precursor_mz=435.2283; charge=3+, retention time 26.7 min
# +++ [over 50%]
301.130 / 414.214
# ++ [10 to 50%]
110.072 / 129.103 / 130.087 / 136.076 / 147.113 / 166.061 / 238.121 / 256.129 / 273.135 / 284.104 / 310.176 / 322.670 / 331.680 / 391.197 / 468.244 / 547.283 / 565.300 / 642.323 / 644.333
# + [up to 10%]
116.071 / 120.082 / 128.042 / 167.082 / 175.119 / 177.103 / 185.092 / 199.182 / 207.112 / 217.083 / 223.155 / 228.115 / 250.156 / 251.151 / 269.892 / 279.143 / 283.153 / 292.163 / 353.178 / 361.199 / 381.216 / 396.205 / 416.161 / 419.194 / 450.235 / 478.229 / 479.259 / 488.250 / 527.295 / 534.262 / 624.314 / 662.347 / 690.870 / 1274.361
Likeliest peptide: YHILDPPSAYK [almost certain]
Intensity explained: 78%; Cleavages seen: 9 of 10; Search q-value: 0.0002; Protein match: Complement factor H (cfhl5, A0ABM3CBB4); Position in protein: 324-334; Species: Salmo salar
Ion assignments:
H immonium: 110.072
y1-H2O: 129.103
y1-NH3: 130.087
Y immonium: 136.076
y1: 147.113
internal PS-H2O: 167.082
internal PS: 185.092
internal HI-CO: 223.155
internal PSA-H2O: 238.121
internal HI: 251.151
internal PSA: 256.129
a2: 273.135
y5^2+: 283.153
y2-H2O: 292.163
b2: 301.130
y2: 310.176
y6^2+: 331.680
y3: 381.216
b3-H2O: 396.205
b3: 414.214
internal PSAY: 419.194
y4-H2O: 450.235
y4: 468.244
internal HILD: 479.259
b4: 527.295
y5-H2O: 547.283
y5: 565.300
b5-H2O: 624.314
b5: 642.323
y6: 662.347

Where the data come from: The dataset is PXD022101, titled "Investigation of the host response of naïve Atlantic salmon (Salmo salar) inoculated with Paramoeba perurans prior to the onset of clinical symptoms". The sample is from Salmo salar. The sample: material: blood serum. The protease here was trypsin. Instrument: Q Exactive (fragmentation by HCD).